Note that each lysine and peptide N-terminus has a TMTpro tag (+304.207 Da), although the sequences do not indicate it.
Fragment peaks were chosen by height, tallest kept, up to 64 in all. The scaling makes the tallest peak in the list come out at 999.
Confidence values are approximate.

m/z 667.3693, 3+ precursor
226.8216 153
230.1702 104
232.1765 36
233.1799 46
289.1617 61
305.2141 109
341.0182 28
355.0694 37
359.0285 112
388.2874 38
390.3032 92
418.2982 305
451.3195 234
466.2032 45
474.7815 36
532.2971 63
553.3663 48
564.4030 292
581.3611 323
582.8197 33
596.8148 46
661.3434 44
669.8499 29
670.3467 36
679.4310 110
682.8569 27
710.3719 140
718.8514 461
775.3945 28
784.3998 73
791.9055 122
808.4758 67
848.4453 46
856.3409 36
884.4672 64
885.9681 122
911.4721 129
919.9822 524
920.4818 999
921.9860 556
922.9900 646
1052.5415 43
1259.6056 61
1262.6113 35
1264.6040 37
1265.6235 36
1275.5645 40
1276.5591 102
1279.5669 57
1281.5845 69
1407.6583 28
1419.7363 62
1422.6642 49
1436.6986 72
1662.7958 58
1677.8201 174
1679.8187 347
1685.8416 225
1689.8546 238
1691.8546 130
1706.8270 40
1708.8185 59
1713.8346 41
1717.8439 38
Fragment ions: y1 +K at 451.3195, y2 +L at 564.4030, y3 +D at 679.4310, y4 +E at 808.4758, y6 +DE at 1052.5415, y10 at 1419.7363, y10(2+) at 710.3719, y11(2+) +Y at 791.9055, b1 +L at 418.2982, b2 +Y at 581.3611, b6(2+) at 474.7815, b7(2+) +D at 532.2971, b8(2+) +E at 596.8148, b9(2+) +E at 661.3434, b10 +D at 1436.6986, b10(2+) at 718.8514, b11(2+) +L at 775.3945, y5-17 at 920.4818, a1 at 390.3032, a2 at 553.3663, intact tag at 305.2141
Assignment: LYPGGRDEEDLK
Match confidence: weak, 50%
Also possible: IYPGGRDEEDLK (weak, 50%)
The sequence fits with Ile and with Leu.
Measured neutral mass: 1999.086 Da

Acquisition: Derived from Bdellovibrio bacteriovorus HD100. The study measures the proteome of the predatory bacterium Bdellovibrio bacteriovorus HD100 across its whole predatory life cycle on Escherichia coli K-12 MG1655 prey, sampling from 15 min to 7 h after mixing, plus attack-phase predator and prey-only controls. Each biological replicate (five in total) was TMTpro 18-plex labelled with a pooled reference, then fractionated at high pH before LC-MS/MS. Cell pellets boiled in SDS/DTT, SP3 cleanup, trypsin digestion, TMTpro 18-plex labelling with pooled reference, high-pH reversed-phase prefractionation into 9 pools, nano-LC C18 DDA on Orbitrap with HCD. Sample conditions: strain: HD100 and K-12 MG1655; material: cell pellet; genotype: wild type; medium: Ca/HEPES buffer. The digesting enzyme was trypsin. Data acquired on Orbitrap Fusion Lumos.